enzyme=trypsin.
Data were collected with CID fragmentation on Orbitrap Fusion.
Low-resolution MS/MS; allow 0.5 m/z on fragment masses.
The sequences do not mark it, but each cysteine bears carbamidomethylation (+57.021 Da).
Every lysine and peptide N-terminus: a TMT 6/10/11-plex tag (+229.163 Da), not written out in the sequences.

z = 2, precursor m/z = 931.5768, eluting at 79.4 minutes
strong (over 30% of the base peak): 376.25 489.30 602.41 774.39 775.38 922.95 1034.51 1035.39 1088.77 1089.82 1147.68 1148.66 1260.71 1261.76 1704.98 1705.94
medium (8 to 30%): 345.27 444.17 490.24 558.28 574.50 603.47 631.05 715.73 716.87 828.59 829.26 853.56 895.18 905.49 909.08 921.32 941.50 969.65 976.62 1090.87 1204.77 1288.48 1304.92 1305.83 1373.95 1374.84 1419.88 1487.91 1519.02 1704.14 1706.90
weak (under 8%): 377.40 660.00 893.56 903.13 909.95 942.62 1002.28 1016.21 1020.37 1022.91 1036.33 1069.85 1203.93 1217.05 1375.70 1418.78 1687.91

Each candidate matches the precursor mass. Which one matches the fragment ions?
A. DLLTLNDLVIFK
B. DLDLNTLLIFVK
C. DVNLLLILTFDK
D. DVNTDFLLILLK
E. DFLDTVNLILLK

D
For the b and y ions, the match counts are 2 for A, 2 for B, 6 for C, 19 for D and 11 for E.

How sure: secure
Matched peaks:
  345.27 b1
  376.25 y1
  377.40 y1 13C
  444.17 b2
  489.30 y2
  490.24 y2 13C
  558.28 b3
  602.41 y3
  603.47 y3 13C
  715.73 y4
  716.87 y4 13C
  774.39 b5
  775.38 b5 13C
  828.59 y5
  893.56 a6
  921.32 b6
  922.95 precursor-18^2
  1034.51 b7
  1088.77 y7
  1147.68 b8
  1148.66 b8 13C
  1203.93 y8
  1260.71 b9
  1304.92 y9
  1305.83 y9 13C
  1418.78 y10